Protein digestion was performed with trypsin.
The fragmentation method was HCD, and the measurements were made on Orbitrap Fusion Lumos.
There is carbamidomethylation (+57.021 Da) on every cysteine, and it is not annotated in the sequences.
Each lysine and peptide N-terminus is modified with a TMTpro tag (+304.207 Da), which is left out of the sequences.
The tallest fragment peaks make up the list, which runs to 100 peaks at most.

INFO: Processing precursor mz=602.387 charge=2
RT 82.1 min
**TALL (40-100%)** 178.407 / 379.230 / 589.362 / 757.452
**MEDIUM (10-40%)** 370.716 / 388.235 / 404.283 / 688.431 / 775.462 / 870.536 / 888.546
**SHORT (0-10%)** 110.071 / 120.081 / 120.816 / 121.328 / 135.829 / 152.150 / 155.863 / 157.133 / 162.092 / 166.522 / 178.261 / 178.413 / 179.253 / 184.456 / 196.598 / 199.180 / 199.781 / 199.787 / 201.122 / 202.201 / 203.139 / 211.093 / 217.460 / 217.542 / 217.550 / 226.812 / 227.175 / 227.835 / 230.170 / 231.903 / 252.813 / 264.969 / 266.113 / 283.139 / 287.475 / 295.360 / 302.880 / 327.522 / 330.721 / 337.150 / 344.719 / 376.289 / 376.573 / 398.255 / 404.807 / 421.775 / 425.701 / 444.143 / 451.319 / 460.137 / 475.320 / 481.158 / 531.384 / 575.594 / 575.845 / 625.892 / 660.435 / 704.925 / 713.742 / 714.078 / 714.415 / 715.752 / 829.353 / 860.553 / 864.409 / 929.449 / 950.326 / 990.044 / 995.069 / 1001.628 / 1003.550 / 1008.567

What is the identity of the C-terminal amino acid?
It is leucine or isoleucine (L/I).

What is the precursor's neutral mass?
1202.759 Da, from (m/z − 1.00728) × 2.

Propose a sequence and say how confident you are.
VANVSLLAL
How sure: high

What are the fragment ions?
{"203.139": "y2", "376.289": "a1", "404.283": "b1", "475.320": "b2", "589.362": "b3", "660.435": "a4", "688.431": "b4", "757.452": "b5-H2O", "775.462": "b5", "860.553": "a6", "870.536": "b6-H2O", "888.546": "b6", "1001.628": "b7"}

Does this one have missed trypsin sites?
Zero.

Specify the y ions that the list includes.
y2.

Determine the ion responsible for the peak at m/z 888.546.
Ion b6 is the peak at m/z 888.546: the first 6 residues (VANVSL), charge 1+.